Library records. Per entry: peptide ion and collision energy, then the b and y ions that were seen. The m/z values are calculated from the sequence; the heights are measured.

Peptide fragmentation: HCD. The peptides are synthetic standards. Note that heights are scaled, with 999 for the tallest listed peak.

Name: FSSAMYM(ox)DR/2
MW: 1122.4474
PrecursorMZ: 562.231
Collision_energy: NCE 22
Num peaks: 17
175.12 33 y1
235.11 507 b2
290.15 37 y2
322.14 57 b3
366.15 70 y5++
393.18 118 b4
401.66 10 y6++
437.18 125 y3
445.18 292 y7++
488.70 116 y8++
524.22 95 b5
600.24 590 y4
687.28 9 b6
731.29 587 y5
802.32 334 y6
889.35 999 y7
976.39 293 y8

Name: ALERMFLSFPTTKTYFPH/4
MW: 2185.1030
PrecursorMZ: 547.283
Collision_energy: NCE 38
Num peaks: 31
156.08 935 y1
185.13 139 b2
235.64 25 b4++
253.13 999 y2
301.16 29 b5++
364.52 71 y9+++
396.71 47 y6++
400.20 131 y3
447.23 54 y7++
470.27 222 b4
474.75 12 b8++
480.25 11 y12+++
497.75 95 y8++
546.28 467 y9++
563.26 83 y4
601.31 201 b5
619.81 36 y10++
647.34 10 b11++
663.33 17 y11++
664.31 169 y5
668.00 14 y16+++
748.38 409 b6
792.40 110 y6
793.41 58 y13++
812.43 20 b14++
861.47 98 b7
893.45 142 y7
948.50 117 b8
994.50 97 y8
1091.55 100 y9
1095.57 18 b9

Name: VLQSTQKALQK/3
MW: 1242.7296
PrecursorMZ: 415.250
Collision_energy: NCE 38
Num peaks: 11
147.11 862 y1
213.16 252 b2
275.17 431 y2
388.26 469 y3
408.75 106 y7++
452.27 160 y8++
459.29 999 y4
587.39 737 y5
715.45 250 y6
816.49 456 y7
903.53 550 y8

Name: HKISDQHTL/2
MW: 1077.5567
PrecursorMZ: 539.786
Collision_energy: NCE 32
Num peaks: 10
233.15 332 y2
266.16 945 b2
370.21 159 y3
379.25 211 b3
423.71 795 b7++
474.24 999 b8++
581.30 471 b5
709.36 436 b6
813.41 740 y7
941.51 275 y8

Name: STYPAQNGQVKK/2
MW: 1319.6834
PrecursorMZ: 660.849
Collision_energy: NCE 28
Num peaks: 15
147.11 80 y1
189.09 85 b2
275.21 28 y2
352.15 17 b3
374.28 28 y3
485.28 999 y9++
559.36 24 y5
566.81 523 y10++
617.33 21 y11++
673.40 86 y6
801.46 63 y7
872.49 133 y8
969.55 983 y9
1046.49 18 b10
1132.61 99 y10

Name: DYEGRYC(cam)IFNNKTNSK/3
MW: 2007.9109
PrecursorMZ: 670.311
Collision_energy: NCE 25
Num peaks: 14
147.11 291 y1
234.14 154 y2
279.10 585 b2
403.21 246 y7++
449.24 259 y4
472.68 337 b7++
476.75 471 y8++
529.22 165 b8++
691.37 304 y6
801.40 582 y13++
805.42 738 y7
865.92 999 y14++
944.36 420 b7
952.48 498 y8

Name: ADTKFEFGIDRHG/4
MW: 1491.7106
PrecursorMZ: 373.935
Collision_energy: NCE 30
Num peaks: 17
185.10 64 y3++
187.07 106 b2
213.10 180 y2
299.16 165 y5++
327.67 328 y6++
369.20 407 y3
401.20 275 y7++
402.54 107 y10+++
436.22 125 y11+++
465.73 178 y8++
484.23 999 y4
539.26 416 y9++
597.31 375 y5
603.31 229 y10++
654.33 979 y6
801.40 535 y7
930.44 205 y8

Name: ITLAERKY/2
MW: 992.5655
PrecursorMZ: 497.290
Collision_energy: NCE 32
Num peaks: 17
182.08 74 y1
215.14 304 b2
298.16 5 y4++
310.18 23 y2
328.22 8 b3
333.68 53 y5++
390.22 254 y6++
399.26 9 b4
406.75 18 b7++
440.75 319 y7++
466.28 115 y3
595.32 208 y4
666.36 856 y5
684.40 10 b6
779.44 999 y6
812.50 14 b7
880.49 630 y7

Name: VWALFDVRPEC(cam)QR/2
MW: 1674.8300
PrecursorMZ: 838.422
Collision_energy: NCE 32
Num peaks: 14
175.12 159 y1
286.15 177 b2
357.19 185 b3
463.21 92 y3
470.28 32 b4
472.74 999 y7++
660.33 59 y10++
689.30 145 y5
695.85 56 y11++
732.37 47 b6
944.47 63 y7
987.54 42 b8
1213.64 43 b10
1373.67 97 b11

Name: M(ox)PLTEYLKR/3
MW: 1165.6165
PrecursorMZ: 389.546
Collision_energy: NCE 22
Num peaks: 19
152.11 8 y2++
175.12 54 y1
208.65 26 y3++
245.10 44 b2
290.18 240 y4++
303.21 124 y2
354.71 67 y5++
358.18 38 b3
405.23 781 y6++
416.30 126 y3
459.23 14 b4
461.77 412 y7++
510.30 999 y8++
579.36 90 y4
588.27 45 b5
708.40 40 y5
751.33 18 b6
809.45 95 y6
922.54 22 y7

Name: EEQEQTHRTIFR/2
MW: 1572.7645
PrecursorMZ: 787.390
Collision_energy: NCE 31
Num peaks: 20
175.12 756 y1
322.19 135 y2
387.15 74 b3
415.24 74 y6++
435.27 67 y3
465.77 65 y7++
529.80 627 y8++
536.32 242 y4
570.26 133 b9++
594.32 52 y9++
626.80 50 b10++
658.35 999 y10++
692.42 65 y5
700.33 113 b11++
722.87 667 y11++
829.48 51 y6
1038.46 80 b8
1139.51 61 b9
1252.59 68 b10
1399.66 345 b11

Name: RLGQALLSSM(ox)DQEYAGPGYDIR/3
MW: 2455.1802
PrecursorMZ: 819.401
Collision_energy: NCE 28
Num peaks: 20
175.12 209 y1
288.20 279 y2
360.69 141 y6++
403.23 149 y3
455.27 81 b4
526.31 120 b5
639.39 260 b6
720.37 434 y6
723.36 305 b13++
752.48 413 b7
777.39 999 y7
804.89 89 b14++
839.51 156 b8
848.43 668 y8
1011.49 423 y9
1027.49 165 b19++
1140.53 255 y10
1188.60 148 b11
1383.62 132 y12
1445.71 117 b13